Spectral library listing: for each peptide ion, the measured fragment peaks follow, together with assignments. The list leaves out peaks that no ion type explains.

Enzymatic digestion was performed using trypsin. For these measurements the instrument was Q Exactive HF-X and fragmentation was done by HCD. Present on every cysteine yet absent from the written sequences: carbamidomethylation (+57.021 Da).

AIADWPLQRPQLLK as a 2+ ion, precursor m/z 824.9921
101.073 / 11.27 <Q immonium>
129.104 / 19.23 <y1-18>
130.088 / 12.71 <y1-17>
147.115 / 25.90 <y1>
157.136 / 38.73 <a2>
159.094 / 21.46 <W immonium>
185.131 / 45.26 <b2>
256.170 / 12.71 <b3>
260.201 / 16.17 <y2>
371.197 / 40.49 <b4>
529.285 / 23.31 <a5>
546.856 / 28.10 <y9(2+)>
557.280 / 16.00 <b5>
598.405 / 9.72 <y5>
631.385 / 8.55 <y10-17(2+)>
639.896 / 62.90 <y10(2+)>
697.413 / 8.66 <y11(2+)>
732.933 / 22.05 <y12(2+)>
754.508 / 11.49 <y6>
882.564 / 8.20 <y7>
995.651 / 10.36 <y8>
1051.577 / 7.66 <b9>
1092.706 / 100.00 <y9>
1278.789 / 10.11 <y10>
1464.852 / 9.84 <y12>
Confidence: confident